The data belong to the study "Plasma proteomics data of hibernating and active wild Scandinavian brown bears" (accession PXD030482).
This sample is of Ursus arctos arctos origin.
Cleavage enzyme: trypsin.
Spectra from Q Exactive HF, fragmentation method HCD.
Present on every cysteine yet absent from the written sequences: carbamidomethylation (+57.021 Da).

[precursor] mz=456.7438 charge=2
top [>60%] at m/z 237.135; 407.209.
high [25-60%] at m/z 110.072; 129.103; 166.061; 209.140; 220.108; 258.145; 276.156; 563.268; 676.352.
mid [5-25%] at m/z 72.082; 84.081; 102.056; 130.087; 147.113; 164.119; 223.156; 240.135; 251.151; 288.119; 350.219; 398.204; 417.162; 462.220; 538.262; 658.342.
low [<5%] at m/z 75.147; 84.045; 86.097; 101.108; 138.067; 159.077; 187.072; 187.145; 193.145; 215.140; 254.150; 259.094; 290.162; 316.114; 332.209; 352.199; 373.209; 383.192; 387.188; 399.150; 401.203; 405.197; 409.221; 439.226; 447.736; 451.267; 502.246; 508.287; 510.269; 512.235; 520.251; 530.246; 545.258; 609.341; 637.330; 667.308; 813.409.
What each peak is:
y1: 147.113
y2: 276.156
y3: 405.197
y4: 462.220
y5: 563.268
y6: 676.352
y7: 813.409
y7^2: 407.209
b2: 237.135
b3: 350.219
b4: 451.267
b5: 508.287
b6: 637.330
y1-18: 129.103
y1-17: 130.087
y2-18: 258.145
y3-18: 387.188
y5-18: 545.258
y6-18: 658.342
y7-18^2: 398.204
b3-18: 332.209
a2: 209.140
prec-18^2: 447.736
int(TG): 159.077
int(GE): 187.072
int(LT-28): 187.145
int(LT): 215.140
int(HL-28): 223.156
int(HL): 251.151
int(EE): 259.094
int(TGE): 288.119
int(GEE): 316.114
int(HLT): 352.199
int(LTGE): 401.203
int(HLTG): 409.221
int(TGEE): 417.162
Imm-V: 72.082
Imm-E-18: 84.045
Imm-K-17: 84.081
Imm-L/I: 86.097
Imm-K: 101.108
Imm-E: 102.056
Imm-H: 110.072
Matches:
- VHLTGEEK (confident, 99%)
Mods: none
Elemental formula: C39H65N11O14
Error: +2.0 ppm
Intensity explained: 81%
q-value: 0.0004
Residues whose order the peaks leave open: none